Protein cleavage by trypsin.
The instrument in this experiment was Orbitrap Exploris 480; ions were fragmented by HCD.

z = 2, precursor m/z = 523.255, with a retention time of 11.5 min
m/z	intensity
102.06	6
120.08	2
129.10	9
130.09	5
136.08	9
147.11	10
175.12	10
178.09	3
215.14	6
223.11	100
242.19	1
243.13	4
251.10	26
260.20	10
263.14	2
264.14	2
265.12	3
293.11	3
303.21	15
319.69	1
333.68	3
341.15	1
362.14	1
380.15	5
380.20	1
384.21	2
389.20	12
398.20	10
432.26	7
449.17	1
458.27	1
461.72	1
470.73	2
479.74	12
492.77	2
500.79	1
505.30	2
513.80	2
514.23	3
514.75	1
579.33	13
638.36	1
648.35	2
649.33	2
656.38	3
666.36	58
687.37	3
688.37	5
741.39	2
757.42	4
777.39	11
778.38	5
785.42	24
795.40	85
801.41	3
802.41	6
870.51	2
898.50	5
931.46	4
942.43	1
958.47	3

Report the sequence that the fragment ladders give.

From precursor m/z 523.255 and charge 2+, the neutral mass comes to 1044.495 Da.

y-ion series, C-terminus onward, starting at 19.018 (water plus a proton):
y1 175.12: +156.10 = R
y2 303.21: +128.09 = K
y3 432.26: +129.05 = E
y4 579.33: +147.07 = F
y5 666.36: +87.03 = S
y6 795.40: +129.04 = E
y7 958.47: +163.07 = Y
Remainder from the last y ion to MH+: 87.03 = S

Stepping through the b ions from the N-terminus, beginning from a proton (1.007):
b2 251.10: +250.09 = perhaps C + F, or S + Y (order unknown)
b3 380.15: +129.05 = E

Result: SYESFEKR, 1044.488 Da (calculated).

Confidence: very high, 99%
Peak labels:
102.06  Imm-E
120.08  Imm-F
136.08  Imm-Y
175.12  y(1)
223.11  a(2)
251.10  b(2)
265.12  int YE-CO
293.11  int YE
303.21  y(2)
333.68  y(5)++
362.14  b(3)-H2O
380.15  b(3)
389.20  y(6)-H2O++
398.20  y(6)++
432.26  y(3)
449.17  b(4)-H2O
470.73  y(7)-H2O++
479.74  y(7)++
579.33  y(4)
648.35  y(5)-H2O
649.33  y(5)-NH3
666.36  y(5)
777.39  y(6)-H2O
795.40  y(6)
958.47  y(7)
Probable co-eluting peptide: TRISPTEIK, 2+, precursor 522.81. Ions: y(1) 147.11, y(2) 260.20, b(4) 458.27, b(6) 656.38, b(7) 785.42, b(8) 898.50